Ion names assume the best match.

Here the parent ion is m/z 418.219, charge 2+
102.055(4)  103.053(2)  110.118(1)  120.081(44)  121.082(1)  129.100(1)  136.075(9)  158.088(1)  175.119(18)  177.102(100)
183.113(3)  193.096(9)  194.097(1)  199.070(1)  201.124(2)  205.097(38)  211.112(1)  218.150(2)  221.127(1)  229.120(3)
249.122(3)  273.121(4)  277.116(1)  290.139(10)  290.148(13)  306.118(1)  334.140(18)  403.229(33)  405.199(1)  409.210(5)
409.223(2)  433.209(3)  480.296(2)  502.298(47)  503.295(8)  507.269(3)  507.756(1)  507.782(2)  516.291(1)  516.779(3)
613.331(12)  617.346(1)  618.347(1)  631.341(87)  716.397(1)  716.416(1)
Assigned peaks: 102.06 imm E, 120.08 imm F, 121.08 imm F 13C, 175.12 y(1), 177.10 a(2), 201.12 EV-28 internal, 205.10 b(2), 211.11 EV-18 internal, 229.12 EV internal, 249.12 FE-28 internal, 273.12 y(2)-17, 277.12 FE internal, 290.15 y(2), 334.14 b(3), 403.23 y(3), 409.21 parent-18(2+), 433.21 b(4), 502.30 y(4), 503.30 y(4) 13C, 613.33 y(5)-18, 631.34 y(5)
Leading candidate: GFEVIDR
Chance of being right: 99%
Theoretical neutral mass: 834.4236 Da
Protein: Peroxidase (GSVIVT00037159001_7, A0A438E0E6)
Precursor neutral mass: 834.423 Da

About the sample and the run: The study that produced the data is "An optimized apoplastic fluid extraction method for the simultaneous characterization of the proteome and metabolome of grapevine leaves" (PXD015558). The material is from Vitis vinifera. Proteins were digested with trypsin. Acquired on TripleTOF 6600.